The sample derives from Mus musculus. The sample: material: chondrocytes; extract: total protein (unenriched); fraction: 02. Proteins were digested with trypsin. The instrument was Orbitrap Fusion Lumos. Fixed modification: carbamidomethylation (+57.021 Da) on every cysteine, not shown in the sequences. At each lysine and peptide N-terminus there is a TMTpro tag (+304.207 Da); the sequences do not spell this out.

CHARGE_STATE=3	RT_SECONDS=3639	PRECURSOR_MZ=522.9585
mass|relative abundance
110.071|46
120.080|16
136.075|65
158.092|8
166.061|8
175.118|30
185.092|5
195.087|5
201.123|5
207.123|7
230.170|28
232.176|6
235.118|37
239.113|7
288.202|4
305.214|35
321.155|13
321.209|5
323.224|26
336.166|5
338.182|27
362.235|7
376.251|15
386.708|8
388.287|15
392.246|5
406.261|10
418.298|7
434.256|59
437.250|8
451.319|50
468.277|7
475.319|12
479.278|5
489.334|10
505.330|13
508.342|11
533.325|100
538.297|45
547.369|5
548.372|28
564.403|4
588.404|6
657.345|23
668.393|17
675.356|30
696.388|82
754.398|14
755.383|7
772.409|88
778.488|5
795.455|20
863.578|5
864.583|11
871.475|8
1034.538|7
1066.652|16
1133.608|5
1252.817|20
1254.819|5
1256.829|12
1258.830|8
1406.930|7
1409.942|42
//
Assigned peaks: y1 = 175.12, y2 = 338.18, y3 = 437.25, y4 = 538.30, y5 = 675.36, y6 = 772.41, y6^2+ = 386.71, y7 = 871.48, y8 = 1034.54, y9 = 1133.61, b1 = 434.26, b2 = 533.33, b3 = 696.39, b4 = 795.46, y1-17 = 158.09, y2-17 = 321.16, y5-18 = 657.35, y6-18 = 754.40, y6-17 = 755.38, a1 = 406.26, a2 = 505.33, a3 = 668.39, internal-TV = 201.12, internal-PH-28 = 207.12, internal-PH = 235.12, internal-HT = 239.11, internal-PHT = 336.17, immonium H = 110.07, immonium Y = 136.08, tag ion = 305.21
Call: EVYVPHTVYR
P(correct): 99%
Lower-ranked matches: n/a
Chemical formula: C67[13C]7H112N16[15N]2O19; Monoisotopic mass: 1565.8527 Da; Precursor error: +0.6 ppm; Share of listed intensity explained: 66%; Bonds covered: 9 of 9; Precursor neutral mass: 1565.854 Da